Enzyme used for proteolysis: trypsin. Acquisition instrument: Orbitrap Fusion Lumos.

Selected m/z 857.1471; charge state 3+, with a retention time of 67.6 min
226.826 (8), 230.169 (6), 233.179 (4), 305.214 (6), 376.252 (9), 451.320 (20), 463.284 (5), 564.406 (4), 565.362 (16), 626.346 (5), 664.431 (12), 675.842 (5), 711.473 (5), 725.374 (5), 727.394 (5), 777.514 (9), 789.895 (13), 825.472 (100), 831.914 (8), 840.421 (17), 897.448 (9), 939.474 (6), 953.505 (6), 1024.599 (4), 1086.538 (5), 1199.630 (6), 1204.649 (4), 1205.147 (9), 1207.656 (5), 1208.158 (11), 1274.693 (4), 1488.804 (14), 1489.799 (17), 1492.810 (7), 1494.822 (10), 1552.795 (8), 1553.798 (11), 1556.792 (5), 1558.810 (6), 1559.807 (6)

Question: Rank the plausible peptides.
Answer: [+304.2071]-TQRPSTC[+57.0215]NTVETLLVNK[+304.2071]
Posterior probability: 99%

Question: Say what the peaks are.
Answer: y1 451.320, y2 565.362, y3 664.431, y4 777.514, b9++ 675.842, b10++ 725.374, b11++ 789.895, b12++ 840.421, b14++ 953.505, b12-NH3++ 831.914, cleaved tag 305.214

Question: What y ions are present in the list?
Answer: y1, y2, y3 and y4.

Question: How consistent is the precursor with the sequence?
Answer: That is an error of +0.2 ppm, since the calculated m/z is 857.1470.